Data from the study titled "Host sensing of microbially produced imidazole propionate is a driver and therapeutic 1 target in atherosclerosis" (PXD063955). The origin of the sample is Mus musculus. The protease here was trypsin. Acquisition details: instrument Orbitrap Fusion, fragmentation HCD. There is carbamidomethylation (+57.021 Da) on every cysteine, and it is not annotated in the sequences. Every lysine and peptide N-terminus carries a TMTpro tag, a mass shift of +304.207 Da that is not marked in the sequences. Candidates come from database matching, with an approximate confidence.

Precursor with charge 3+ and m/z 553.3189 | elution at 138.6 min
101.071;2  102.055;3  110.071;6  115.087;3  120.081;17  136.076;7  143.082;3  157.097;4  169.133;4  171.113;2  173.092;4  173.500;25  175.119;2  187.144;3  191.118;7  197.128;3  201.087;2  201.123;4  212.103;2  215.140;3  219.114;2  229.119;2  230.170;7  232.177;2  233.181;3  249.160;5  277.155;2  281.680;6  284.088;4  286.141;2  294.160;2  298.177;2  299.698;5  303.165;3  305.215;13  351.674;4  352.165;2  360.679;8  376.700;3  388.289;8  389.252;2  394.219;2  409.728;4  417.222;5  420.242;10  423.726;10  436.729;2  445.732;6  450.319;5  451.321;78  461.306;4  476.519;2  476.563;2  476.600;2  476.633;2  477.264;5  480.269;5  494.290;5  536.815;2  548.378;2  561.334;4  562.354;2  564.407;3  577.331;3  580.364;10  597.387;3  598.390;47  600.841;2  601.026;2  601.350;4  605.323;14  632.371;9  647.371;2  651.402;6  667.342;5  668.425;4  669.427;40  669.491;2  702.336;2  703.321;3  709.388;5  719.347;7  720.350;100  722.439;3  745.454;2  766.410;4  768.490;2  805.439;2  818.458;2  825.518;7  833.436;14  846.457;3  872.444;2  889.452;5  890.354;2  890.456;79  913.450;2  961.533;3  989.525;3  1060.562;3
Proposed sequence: N[+0.9840]GQDLGVAFK
Conf.: secure, 99%
Modified residues: deamidation on N1; Precursor mass error: +1.0 ppm; Intensity explained: 62%; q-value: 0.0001; Species: Mus musculus; Measured neutral mass: 1656.935 Da
Peak annotations: 101.071 = imm Q; 120.081 = imm F; 157.097 = internal-GV; 171.113 = internal-LG; 191.118 = internal-AF-CO; 201.123 = internal-DL-CO; 219.114 = internal-AF; 229.119 = internal-DL; 286.141 = internal-DLG; 299.698 = y2^2; 305.215 = whole tag; 420.242 = b1; 451.321 = y1; 477.264 = b2; 577.331 = a3; 598.390 = y2; 605.323 = b3; 669.427 = y3; 702.336 = b4-H2O; 703.321 = b4-NH3; 720.350 = b4; 768.490 = y4; 805.439 = a5; 825.518 = y5; 833.436 = b5; 872.444 = b6-H2O; 890.456 = b6; 961.533 = a7; 989.525 = b7; 1060.562 = b8